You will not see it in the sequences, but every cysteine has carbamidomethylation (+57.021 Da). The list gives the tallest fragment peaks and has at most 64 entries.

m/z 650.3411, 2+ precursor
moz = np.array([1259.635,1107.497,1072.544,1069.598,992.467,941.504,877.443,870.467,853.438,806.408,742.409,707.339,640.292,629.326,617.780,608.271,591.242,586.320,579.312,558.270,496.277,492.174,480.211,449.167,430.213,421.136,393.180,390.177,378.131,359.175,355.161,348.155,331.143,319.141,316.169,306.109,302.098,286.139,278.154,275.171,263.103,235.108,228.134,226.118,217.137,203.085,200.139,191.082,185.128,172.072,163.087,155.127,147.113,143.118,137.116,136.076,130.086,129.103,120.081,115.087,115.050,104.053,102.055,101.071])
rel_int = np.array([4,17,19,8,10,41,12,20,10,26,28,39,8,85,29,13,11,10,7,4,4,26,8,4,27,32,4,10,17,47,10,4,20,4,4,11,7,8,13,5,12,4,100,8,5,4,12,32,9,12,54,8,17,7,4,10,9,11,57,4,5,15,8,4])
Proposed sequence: [Carbamyl]-AIMAQLPQEQK
Match probability: 99%
Elemental formula: C55H94N16O18S | Theoretical neutral mass: 1298.6653 Da | Error: +1.8 ppm | Explained intensity: 48% | Protein match: Catenin alpha-1 (CTNNA1, P35221) | Precursor neutral mass: 1298.668 Da | Order taken from the database: P7-E9
Fragment assignments:
ion	m/z
immonium Q	101.071
immonium E	102.055
immonium M	104.053
b1	115.050
y1-H2O	129.103
y1-NH3	130.086
y1	147.113
a2	200.139
internal-MA	203.085
internal-PQ	226.118
b2	228.134
y2	275.171
internal-IMA	316.169
internal-MAQ	331.143
internal-PQE	355.161
b3	359.175
b4	430.213
b5	558.270
y5	629.326
y6	742.409
y7-NH3	853.438
y7	870.467
y8	941.504
y9	1072.544

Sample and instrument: Sample from Homo sapiens. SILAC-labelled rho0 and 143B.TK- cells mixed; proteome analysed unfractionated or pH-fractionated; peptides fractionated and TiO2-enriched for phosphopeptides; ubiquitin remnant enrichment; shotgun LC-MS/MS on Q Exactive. Enzyme: trypsin. For these spectra the fragmentation method was HCD.